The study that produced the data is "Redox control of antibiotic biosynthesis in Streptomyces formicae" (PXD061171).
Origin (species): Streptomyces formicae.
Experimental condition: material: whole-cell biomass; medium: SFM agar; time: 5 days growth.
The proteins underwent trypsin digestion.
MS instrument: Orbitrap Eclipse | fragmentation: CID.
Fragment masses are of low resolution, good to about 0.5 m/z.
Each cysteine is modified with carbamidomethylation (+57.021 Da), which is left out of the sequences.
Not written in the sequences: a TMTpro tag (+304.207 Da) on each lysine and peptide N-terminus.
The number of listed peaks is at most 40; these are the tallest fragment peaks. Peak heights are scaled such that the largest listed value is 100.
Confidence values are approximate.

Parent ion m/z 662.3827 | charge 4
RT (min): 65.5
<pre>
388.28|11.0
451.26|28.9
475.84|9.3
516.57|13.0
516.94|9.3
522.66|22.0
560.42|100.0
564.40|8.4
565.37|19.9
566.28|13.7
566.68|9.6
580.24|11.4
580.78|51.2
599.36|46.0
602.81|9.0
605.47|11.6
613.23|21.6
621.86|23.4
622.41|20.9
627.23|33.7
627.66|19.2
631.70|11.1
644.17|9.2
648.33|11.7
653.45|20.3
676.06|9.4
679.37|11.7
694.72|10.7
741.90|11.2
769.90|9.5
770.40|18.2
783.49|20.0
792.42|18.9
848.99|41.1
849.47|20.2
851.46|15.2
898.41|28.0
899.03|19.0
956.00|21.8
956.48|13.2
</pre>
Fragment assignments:
451.26,y1
475.84,y7²⁺
565.37,y2
622.41,y3
679.37,y4
741.90,b8²⁺
792.42,b9²⁺
848.99,b10²⁺
851.46,y6
898.41,b11²⁺
Likeliest peptide: VTITKDDTTIVDGGGNK
Assignment confidence: very strong
Could also be: none found
Modifications: only the fixed ones
Elemental formula: C96[13C]21H199N23[15N]6O38
Matched intensity: 25%
Backbone bonds with an ion: 8 of 16
From protein: Chaperonin GroEL (groEL, A0A291QDT9)
Location: 323-339
Protein's organism: Streptomyces formicae
Observed mass: 2645.502 Da